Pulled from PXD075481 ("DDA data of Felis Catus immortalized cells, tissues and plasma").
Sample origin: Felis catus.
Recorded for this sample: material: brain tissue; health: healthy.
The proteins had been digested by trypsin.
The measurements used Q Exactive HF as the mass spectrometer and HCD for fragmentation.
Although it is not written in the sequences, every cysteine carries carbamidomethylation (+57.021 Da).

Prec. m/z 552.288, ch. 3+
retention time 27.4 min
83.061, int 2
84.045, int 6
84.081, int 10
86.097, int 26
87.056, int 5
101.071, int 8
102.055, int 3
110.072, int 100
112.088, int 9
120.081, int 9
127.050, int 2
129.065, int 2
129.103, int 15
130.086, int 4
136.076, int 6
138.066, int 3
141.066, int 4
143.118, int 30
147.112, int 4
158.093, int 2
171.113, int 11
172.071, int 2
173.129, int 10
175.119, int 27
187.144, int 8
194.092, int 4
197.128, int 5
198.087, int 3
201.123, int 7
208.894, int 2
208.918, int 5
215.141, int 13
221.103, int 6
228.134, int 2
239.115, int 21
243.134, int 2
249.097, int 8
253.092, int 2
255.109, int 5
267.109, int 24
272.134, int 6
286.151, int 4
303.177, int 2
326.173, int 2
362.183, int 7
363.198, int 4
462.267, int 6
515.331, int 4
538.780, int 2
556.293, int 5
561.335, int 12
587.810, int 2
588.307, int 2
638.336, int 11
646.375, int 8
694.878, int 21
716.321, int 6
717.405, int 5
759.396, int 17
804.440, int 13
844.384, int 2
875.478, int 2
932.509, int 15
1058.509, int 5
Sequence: HEITVTLQCAGNRR
How sure: good, 90%
Molecular formula: C67H115N25O22S
Monoisotopic mass: 1653.8369 Da
Explained intensity: 63%
Cleavages seen: 5 of 13
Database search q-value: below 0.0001
Organism: Felis catus
Neutral mass: 1653.842 Da
Identified fragments: {"175.119": "y_1", "587.810": "y_10(2+)", "638.336": "y_11(2+)", "694.878": "y_12(2+)", "759.396": "y_13(2+)", "267.109": "b_2", "158.093": "y_1-17", "243.134": "y_4-17(2+)", "556.293": "y_5-17", "716.321": "y_6-17", "844.384": "y_7-17", "1058.509": "y_9-17", "249.097": "b_2-18", "362.183": "b_3-18", "239.115": "a_2", "129.065": "int. AG", "172.071": "int. GN", "173.129": "int. TV-28", "187.144": "int. IT-28", "197.128": "int. IT-18", "201.123": "int. TV", "215.141": "int. IT", "84.045": "immonium E-18", "86.097": "immonium L/I", "87.056": "immonium N", "101.071": "immonium Q", "102.055": "immonium E", "110.072": "immonium H", "112.088": "immonium R-17", "588.307": "y_10(2+) iso1"}